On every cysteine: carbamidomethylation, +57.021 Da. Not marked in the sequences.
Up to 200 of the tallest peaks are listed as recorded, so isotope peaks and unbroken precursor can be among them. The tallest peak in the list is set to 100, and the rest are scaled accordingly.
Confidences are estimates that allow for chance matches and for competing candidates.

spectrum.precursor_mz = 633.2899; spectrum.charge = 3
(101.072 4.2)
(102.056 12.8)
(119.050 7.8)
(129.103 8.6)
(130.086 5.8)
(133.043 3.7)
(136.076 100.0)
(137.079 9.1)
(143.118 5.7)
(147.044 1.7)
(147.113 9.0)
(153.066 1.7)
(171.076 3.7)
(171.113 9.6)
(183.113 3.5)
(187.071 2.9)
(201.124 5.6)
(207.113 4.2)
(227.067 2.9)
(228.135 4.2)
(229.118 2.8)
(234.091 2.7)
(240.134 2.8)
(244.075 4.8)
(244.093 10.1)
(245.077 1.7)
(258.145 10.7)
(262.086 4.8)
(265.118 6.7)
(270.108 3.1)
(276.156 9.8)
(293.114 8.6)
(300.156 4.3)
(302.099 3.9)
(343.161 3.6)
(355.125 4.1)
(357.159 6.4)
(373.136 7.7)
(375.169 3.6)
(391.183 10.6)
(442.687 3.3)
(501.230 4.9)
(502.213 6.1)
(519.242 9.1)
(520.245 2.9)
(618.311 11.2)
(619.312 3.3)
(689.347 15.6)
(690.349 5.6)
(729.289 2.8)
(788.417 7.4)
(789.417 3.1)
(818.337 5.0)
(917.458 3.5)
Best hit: CTLADDAAYEVAVQDEK
Estimated probability: 99%
Close rivals: nothing close
Elemental formula: C79H124N20O32S | Precursor error: +3.6 ppm | Matched intensity: 92% | Bonds covered: 11 of 16 | From protein: Myosin-binding protein C, fast-type (Mybpc2, Q5XKE0) | Protein positions: 313-329 | Organism: Mus musculus | Neutral mass: 1896.848 Da
Fragment assignments:
- y1, 147.11
- y2, 276.16
- y3, 391.18
- y4, 519.24
- y5, 618.31
- y6, 689.35
- y7, 788.42
- y8, 917.46
- b2, 262.09
- b3, 375.17
- b8, 818.34
- y1-H2O, 129.10
- y1-NH3, 130.09
- y2-H2O, 258.15
- y4-H2O, 501.23
- y4-NH3, 502.21
- b2-H2O, 244.08
- b3-H2O, 357.16
- b7-H2O, 729.29
- a1, 133.04
- a2, 234.09
- internal VA-CO, 143.12
- internal VA, 171.11
- internal AD, 187.07
- internal EV-CO, 201.12
- internal DE-H2O, 227.07
- internal VQ, 228.14
- internal EV, 229.12
- internal QD, 244.09
- internal DE, 245.08
- internal YE-CO, 265.12
- internal YE, 293.11
- internal LAD, 300.16
- internal ADD, 302.10
- internal VQD, 343.16
- internal QDE-H2O, 355.13
- internal QDE, 373.14
- imm. Q, 101.07
- imm. E, 102.06
- imm. Y, 136.08
- imm. Y 13C, 137.08
- y4 13C, 520.25
- y5 13C, 619.31
- y6 13C, 690.35
- y7 13C, 789.42

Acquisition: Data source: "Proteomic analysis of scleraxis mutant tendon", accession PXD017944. Sample from Mus musculus. Plantaris tendon proteins extracted with 4 M guanidine-HCl; soluble fraction digested with trypsin on StrataClean resin after DTT reduction and iodoacetamide alkylation; nano LC-MS/MS on Ultimate 3000 coupled to Q Exactive. The sample: material: plantaris tendon; genotype: scleraxis mutant; treatment: mechanical overload; time: 14 days overload; extract: 4 M guanidine-HCl soluble fraction. Proteins were subjected to digestion with trypsin. These spectra were measured on Q Exactive.